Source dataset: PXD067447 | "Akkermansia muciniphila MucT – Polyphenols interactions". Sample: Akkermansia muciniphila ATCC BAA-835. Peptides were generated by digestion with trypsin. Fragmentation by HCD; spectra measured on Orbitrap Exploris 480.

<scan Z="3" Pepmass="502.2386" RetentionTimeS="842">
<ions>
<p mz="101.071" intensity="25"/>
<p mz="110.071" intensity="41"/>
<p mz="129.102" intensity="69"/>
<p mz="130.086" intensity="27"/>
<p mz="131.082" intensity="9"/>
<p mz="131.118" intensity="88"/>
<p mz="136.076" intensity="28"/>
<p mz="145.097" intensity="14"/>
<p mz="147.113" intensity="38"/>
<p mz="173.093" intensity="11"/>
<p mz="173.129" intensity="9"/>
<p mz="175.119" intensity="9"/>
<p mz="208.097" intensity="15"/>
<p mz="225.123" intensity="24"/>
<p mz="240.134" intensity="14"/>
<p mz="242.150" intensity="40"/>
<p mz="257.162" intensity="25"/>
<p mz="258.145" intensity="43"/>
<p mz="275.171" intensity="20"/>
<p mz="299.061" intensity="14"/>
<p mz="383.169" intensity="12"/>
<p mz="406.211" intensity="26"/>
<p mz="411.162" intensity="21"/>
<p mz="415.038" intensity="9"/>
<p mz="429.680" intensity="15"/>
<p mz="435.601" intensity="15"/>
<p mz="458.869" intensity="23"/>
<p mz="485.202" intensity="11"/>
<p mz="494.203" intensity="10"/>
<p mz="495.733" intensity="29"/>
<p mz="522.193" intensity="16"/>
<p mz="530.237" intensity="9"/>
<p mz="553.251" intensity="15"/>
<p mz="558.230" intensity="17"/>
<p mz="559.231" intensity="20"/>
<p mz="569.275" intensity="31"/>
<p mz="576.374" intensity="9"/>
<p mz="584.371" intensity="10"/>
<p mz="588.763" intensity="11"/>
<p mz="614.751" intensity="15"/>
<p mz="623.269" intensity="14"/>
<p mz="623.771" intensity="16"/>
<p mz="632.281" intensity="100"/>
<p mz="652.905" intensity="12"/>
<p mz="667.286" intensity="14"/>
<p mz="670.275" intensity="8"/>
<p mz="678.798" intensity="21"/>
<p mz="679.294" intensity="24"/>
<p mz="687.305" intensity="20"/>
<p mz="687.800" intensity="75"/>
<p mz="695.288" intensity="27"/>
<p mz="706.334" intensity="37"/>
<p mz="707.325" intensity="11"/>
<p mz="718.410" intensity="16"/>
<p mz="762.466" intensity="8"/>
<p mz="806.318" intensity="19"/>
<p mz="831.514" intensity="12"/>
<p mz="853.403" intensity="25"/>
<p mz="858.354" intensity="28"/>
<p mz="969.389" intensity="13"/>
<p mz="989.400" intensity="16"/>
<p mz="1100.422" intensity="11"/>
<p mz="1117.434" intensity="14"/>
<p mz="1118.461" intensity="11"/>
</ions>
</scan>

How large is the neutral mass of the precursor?
Evaluating 3 × (m/z − 1.00728) gives 1503.694 Da.

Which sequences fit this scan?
{"LQSADHFHYMQK": "99%"}

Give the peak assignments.
101.071 is imm. Q | 110.071 is imm. H | 129.102 is y1-H2O | 130.086 is y1-NH3 | 136.076 is imm. Y | 147.113 is y1 | 225.123 is b2-NH3 | 242.150 is b2 | 257.162 is y2-H2O | 258.145 is y2-NH3 | 275.171 is y2 | 406.211 is y3 | 411.162 is internal-SADH | 495.733 is y7^2 | 553.251 is y8^2 | 569.275 is y4 | 588.763 is y9^2 | 623.771 is y10-NH3^2 | 632.281 is y10^2 | 687.305 is y11-H2O^2 | 687.800 is y11-NH3^2 | 706.334 is y5 | 853.403 is y6

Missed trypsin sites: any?
Missed sites: 0.

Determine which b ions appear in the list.
b2.